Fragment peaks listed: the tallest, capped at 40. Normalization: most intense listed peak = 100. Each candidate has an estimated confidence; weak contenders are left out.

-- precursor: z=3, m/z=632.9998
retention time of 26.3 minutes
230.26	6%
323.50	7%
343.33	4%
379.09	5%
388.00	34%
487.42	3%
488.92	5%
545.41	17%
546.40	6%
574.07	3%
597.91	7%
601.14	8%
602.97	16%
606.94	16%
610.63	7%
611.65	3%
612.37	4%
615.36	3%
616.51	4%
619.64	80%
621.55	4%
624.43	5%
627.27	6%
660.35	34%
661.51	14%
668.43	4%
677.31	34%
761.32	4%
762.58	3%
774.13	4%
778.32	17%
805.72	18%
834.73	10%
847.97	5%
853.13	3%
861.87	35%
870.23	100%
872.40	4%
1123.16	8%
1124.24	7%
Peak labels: y3²⁺ = 323.50 | b1 = 343.33 | y4²⁺ = 388.00 | y6²⁺ = 488.92 | b3 = 545.41 | b3 M+1 = 546.40 | y8²⁺ = 619.64 | b4 = 660.35 | b4 M+1 = 661.51 | y9²⁺ = 677.31 | b5 = 761.32 | y11²⁺ = 778.32 | b10²⁺ = 805.72 | b11-H2O²⁺ = 853.13 | b11²⁺ = 861.87
Proposed sequence: (+229.16)-LSDDTC(+57.02)SDEK(+229.16)IR
Posterior probability: 90%
Molecular formula: C72[13C]8H135N19[15N]2O29S
Calculated mass: 1895.9664 Da
Precursor mass error: +5.9 ppm
Explained intensity: 56%
Bonds covered: 9 of 11
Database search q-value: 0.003
Protein match: Transitional endoplasmic reticulum ATPase (VCP, P55072)
Order not fixed by the main ion series: S2-D3, S7-D8

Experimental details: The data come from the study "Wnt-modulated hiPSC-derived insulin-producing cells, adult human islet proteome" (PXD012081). Source organism: Homo sapiens. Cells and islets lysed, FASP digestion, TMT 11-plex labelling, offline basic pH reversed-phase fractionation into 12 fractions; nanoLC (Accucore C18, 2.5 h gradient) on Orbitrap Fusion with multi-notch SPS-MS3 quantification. Sample conditions: run type: fraction series; material: hiPSC-derived pancreatic endocrine cells and adult pancreatic islets (mixed in TMT pool); extract: basic pH reversed-phase peptide fraction. The digestion used trypsin. Fragment spectra were generated by CID and measured on Orbitrap Fusion. Fragments were measured at unit resolution, so match them within 0.5 m/z.